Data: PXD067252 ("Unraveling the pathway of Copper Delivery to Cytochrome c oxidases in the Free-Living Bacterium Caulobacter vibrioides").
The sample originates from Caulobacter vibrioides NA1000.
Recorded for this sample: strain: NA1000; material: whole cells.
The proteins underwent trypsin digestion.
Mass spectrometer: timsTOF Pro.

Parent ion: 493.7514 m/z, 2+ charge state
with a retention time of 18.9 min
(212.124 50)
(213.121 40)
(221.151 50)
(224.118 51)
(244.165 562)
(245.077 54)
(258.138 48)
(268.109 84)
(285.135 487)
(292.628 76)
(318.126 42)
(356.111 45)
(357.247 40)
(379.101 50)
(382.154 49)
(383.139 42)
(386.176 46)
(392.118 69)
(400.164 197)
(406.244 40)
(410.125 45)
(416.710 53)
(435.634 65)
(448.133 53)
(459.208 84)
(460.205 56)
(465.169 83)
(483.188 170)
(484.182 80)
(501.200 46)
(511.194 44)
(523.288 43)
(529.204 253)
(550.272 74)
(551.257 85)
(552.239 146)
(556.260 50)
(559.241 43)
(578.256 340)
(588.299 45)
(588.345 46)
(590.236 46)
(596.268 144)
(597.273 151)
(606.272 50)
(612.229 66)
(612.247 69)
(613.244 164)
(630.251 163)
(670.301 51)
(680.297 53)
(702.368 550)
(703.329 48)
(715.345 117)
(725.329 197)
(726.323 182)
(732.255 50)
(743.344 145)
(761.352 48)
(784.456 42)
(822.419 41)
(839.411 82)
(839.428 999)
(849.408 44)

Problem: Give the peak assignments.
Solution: 244.165 y2 | 245.077 int. DE | 285.135 b2 | 357.247 y3 | 382.154 b3-H2O | 400.164 b3 | 459.208 int. DETL | 483.188 int. HDET | 511.194 b4-H2O | 529.204 b4 | 612.247 b5-H2O | 630.251 b5 | 702.368 y6 | 715.345 a6 | 725.329 b6-H2O | 743.344 b6 | 839.428 y7

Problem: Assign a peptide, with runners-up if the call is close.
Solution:
1. FHDETLPK 0.99